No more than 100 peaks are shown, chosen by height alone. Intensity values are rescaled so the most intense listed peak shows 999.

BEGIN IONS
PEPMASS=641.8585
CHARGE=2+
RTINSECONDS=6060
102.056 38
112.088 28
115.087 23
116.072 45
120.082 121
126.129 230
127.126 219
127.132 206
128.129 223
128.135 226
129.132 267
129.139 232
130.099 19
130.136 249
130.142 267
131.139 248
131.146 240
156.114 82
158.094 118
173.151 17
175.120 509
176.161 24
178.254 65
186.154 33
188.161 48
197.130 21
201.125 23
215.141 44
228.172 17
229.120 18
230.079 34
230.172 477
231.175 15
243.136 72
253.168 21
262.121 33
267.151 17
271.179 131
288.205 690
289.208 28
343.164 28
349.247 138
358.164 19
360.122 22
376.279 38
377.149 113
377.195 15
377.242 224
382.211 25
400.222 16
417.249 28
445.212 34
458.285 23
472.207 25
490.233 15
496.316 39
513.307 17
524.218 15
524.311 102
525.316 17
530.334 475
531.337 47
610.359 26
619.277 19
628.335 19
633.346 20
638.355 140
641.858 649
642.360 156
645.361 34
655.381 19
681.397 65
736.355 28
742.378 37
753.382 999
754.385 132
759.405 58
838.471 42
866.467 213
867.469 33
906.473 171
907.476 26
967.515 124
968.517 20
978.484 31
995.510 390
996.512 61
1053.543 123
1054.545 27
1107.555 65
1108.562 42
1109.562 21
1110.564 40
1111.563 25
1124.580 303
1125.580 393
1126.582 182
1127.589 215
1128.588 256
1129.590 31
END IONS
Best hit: [TMT6plex]-FFNDLEIR - near certain
Molecular formula: C57[13C]4H92N13[15N]O16; Calculated monoisotopic mass: 1281.6920 Da; Precursor mass error: +8.1 ppm; Bonds covered: 7 of 7; Species: Desulfitobacterium hafniense; Measured neutral mass: 1281.702 Da; Order not shown by the fragments: none
Matched peaks: E immonium (102.056); R-NH3 immonium (112.088); F immonium (120.082); reporter ion (126.129); reporter ion (127.126); reporter ion (127.132); reporter ion (128.129); reporter ion (128.135); reporter ion (129.132); reporter ion (129.139); reporter ion (130.136); reporter ion (130.142); reporter ion (131.139); reporter ion (131.146); y1-NH3 (158.094); y1 (175.120); internal DL-CO (201.125); internal LE-CO (215.141); internal DL (229.120); internal ND (230.079); whole tag (230.172); whole tag isotope (231.175); internal LE (243.136); internal FN (262.121); y2-NH3 (271.179); y2 (288.205); y2 isotope (289.208); internal NDL (343.164); a1 (349.247); internal DLE (358.164); internal FND (377.149); b1 (377.242); y3-NH3 (400.222); y3 (417.249); internal NDLE (472.207); internal FNDL (490.233); a2 (496.316); y4-NH3 (513.307); b2 (524.311); b2 isotope (525.316); y4 (530.334); y4 isotope (531.337); a3 (610.359); y5-NH3 (628.335); precursor-NH3^2 (633.346); b3 (638.355); precursor^2 (641.858); precursor^2 isotope (642.360); y5 (645.361); b4-NH3 (736.355); y6-NH3 (742.378); b4 (753.382); b4 isotope (754.385); y6 (759.405); a5 (838.471); b5 (866.467); b5 isotope (867.469); y7 (906.473); y7 isotope (907.476); a6 (967.515); a6 isotope (968.517); b6-NH3 (978.484); b6 (995.510); b6 isotope (996.512)

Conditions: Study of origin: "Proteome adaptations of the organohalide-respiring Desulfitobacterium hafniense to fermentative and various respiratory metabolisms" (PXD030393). Species sampled: Desulfitobacterium hafniense DCB-2. Recorded for this sample: strain: DCB-2; material: cells; extract: OFF-Gel peptide fraction; fraction: 02. Enzyme: trypsin. Spectra from Orbitrap Fusion Lumos, fragmentation method HCD.